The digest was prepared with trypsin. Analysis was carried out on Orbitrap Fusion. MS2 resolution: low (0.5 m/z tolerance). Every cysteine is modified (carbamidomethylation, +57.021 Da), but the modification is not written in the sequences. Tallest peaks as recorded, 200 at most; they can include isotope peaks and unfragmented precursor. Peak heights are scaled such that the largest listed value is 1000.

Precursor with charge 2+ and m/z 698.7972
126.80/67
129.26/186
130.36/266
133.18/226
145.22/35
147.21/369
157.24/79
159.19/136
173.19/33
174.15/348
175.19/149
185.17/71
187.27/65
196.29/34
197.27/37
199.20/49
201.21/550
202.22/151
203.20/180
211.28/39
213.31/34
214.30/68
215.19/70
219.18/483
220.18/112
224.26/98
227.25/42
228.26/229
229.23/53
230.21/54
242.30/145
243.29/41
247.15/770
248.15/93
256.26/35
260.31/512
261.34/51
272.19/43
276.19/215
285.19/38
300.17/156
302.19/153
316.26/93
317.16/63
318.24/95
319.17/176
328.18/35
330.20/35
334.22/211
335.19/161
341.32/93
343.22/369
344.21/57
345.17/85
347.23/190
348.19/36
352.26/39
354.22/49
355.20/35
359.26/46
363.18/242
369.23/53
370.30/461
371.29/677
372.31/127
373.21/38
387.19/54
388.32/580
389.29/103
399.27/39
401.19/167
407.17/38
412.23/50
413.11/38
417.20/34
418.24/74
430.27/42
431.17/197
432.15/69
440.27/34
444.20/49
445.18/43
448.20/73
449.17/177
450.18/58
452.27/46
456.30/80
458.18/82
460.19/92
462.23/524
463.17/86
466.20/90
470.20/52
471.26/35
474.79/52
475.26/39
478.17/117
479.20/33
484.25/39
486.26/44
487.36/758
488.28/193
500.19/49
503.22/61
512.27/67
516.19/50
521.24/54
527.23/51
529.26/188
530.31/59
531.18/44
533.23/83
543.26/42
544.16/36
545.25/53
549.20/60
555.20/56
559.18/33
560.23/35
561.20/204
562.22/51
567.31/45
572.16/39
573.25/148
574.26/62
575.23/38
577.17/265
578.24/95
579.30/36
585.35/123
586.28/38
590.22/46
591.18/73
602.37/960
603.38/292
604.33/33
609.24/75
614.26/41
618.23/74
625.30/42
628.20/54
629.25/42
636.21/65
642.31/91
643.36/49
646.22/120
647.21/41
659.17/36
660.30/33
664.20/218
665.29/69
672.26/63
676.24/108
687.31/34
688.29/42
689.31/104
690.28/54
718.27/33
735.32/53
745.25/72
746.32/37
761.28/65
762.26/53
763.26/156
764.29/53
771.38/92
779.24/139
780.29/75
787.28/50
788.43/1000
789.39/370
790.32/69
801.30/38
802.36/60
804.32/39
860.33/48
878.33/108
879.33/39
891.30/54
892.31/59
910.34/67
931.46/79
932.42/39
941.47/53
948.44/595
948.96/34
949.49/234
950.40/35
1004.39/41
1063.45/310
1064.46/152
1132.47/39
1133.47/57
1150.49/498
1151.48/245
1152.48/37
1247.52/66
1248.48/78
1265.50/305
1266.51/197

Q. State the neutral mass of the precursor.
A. Take the m/z, subtract 1.00728, multiply what remains by 2, and you get 1395.580 Da.

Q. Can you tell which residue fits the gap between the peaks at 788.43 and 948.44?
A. It works out to 160.01, which fits cysteine (C) with carbamidomethylation (residue mass 160.03).

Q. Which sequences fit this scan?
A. MDSDCWDVQLK, high, 99%

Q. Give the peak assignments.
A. y1 147.21 | immonium W 159.19 | a2 219.18 | b2 247.15 | y2 260.31 | b3-H2O 316.26 | b3 334.22 | y3-H2O 370.30 | y3 388.32 | y3 iso1 389.29 | b4-H2O 431.17 | b4-H2O iso1 432.15 | b4 449.17 | b4 iso1 450.18 | y4 487.36 | y4 iso1 488.28 | y5-NH3 585.35 | y5-NH3 iso1 586.28 | b5-H2O 591.18 | y5 602.37 | y5 iso1 603.38 | b5 609.24 | y6-NH3 771.38 | y6 788.43 | y6 iso1 789.39 | b7-H2O 892.31 | b7 910.34 | y7 948.44 | y8 1063.45 | y8 iso1 1064.46 | y9 1150.49 | y9 iso1 1151.48 | y10-H2O 1247.52 | y10 1265.50 | y10 iso1 1266.51

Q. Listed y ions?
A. y1, y2, y3, y4, y5, y6, y7, y8, y9 and y10.